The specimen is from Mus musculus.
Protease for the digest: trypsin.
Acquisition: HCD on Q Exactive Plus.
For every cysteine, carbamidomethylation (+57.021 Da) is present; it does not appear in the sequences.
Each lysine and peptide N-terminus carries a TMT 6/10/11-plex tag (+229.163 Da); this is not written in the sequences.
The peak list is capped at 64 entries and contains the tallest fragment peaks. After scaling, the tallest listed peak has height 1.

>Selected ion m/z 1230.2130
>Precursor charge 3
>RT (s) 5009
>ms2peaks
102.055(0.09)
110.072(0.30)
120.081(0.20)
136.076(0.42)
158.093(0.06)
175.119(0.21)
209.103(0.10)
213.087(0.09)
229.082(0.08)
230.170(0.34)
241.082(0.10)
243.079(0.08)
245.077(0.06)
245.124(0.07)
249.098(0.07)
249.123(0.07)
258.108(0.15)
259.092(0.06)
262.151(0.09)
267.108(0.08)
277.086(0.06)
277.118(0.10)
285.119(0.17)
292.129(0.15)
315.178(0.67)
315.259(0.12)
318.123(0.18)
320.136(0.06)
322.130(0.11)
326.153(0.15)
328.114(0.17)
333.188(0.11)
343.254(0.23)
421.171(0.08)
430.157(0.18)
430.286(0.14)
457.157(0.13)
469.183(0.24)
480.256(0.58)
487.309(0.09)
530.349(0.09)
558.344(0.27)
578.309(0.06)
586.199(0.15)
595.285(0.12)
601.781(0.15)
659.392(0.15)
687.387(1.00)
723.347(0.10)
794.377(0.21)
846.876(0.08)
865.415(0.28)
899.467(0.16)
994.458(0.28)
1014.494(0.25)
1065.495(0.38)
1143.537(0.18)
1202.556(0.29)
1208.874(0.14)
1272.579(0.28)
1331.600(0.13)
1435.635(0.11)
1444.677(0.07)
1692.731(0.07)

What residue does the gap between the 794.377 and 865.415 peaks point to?
The residue matching the gap of 71.038 is alanine (A), residue mass 71.037.

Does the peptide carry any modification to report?
Yes. Modification(s): oxidation on M17.

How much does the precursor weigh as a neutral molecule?
3687.617 Da, obtained as 3 × (m/z − 1.00728).

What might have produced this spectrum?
{"LSGAEPDDEEYQEFEEM[Oxidation]LEHAEAAQDFASR": "90%"}

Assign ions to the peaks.
175.119  y1
262.151  y2
333.188  y3
480.256  y4
595.285  y5
723.347  y6
794.377  y7
865.415  y8
994.458  y9
1065.495  y10
1202.556  y11
601.781  y11 2+
1331.600  y12
1444.677  y13
343.254  b1
430.286  b2
487.309  b3
558.344  b4
687.387  b5
899.467  b7
1014.494  b8
1143.537  b9
1272.579  b10
1435.635  b11
1692.731  b13
158.093  y1-NH3
245.124  y2-NH3
315.178  y3-H2O
315.259  a1
530.349  a4
659.392  a5
1208.874  precursor-CH4SO 3+
209.103  HA internal
213.087  PD internal
241.082  EE-H2O internal
245.077  DE internal
249.098  EH-H2O internal
249.123  EF-CO internal
258.108  QE internal
259.092  EE internal
267.108  EH internal
277.086  EM[Oxidation] internal
277.118  EF internal
292.129  YQ internal
328.114  PDD internal
421.171  EYQ internal
457.157  EPDD internal
586.199  PDDEE internal
102.055  immonium E
110.072  immonium H
120.081  immonium F
136.076  immonium Y
230.170  intact tag

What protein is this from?
Vacuole membrane protein 1 (Vmp1, Q99KU0), residues 214 to 243.

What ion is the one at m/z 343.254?
The ion b1 gives the peak at m/z 343.254; it corresponds to the first residue (L), charge 1+.